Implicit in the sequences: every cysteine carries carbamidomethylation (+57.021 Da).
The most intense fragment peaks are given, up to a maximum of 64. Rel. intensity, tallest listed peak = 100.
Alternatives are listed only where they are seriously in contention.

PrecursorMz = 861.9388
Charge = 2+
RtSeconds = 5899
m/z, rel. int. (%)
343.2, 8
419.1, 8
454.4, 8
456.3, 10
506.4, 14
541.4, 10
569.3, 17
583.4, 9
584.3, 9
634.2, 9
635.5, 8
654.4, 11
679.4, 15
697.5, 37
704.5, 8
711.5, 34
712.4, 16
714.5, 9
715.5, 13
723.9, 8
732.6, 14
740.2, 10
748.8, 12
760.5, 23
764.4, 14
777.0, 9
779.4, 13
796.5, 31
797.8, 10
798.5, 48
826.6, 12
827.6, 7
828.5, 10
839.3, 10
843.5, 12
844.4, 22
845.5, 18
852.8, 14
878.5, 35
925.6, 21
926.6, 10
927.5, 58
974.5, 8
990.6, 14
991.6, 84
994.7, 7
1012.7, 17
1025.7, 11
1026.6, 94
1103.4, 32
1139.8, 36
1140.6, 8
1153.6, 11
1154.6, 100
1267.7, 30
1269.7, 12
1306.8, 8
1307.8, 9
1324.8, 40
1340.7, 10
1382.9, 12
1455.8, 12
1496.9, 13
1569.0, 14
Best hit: LLNDLYLNEESYTK[Label:13C(6)15N(2)] (firm, 99%)
Calculated mass: 1721.8603 Da | Precursor mass error: +1.6 ppm | Bonds covered: 9 of 13 | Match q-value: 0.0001 | Source protein: ribonucleoside-diphosphate reductase (nrdF, A0A0H3K6R4) | Position in protein: 228-241 | Taxon: Staphylococcus aureus | Precursor neutral mass: 1721.863 Da | Stretches of unproven order: N3-D4, Y12-T13
Labelled peaks: 1154.6 [y9]; 991.6 [y8]; 878.5 [y7]; 796.5 [y13-18^2+]; 1267.7 [y10]; 569.3 [b5]; 1569.0 [b13]; 732.6 [b6]; 764.4 [y6]; 506.4 [y4]; 715.5 [b6-17]; 1496.9 [y12]; 456.3 [b4]; 541.4 [a5]; 828.5 [b7-17]; 714.5 [b6-18]; 704.5 [a6]; 419.1 [y3]

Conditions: Sample origin: Staphylococcus aureus subsp. aureus str. Newman. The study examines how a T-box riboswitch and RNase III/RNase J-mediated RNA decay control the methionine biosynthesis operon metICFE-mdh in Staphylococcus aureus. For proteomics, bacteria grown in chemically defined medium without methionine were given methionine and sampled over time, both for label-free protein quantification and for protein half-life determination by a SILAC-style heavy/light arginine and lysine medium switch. Proteins were subjected to digestion with trypsin. Fragmentation by CID. Fragments were measured at unit resolution, so match them within 0.5 m/z.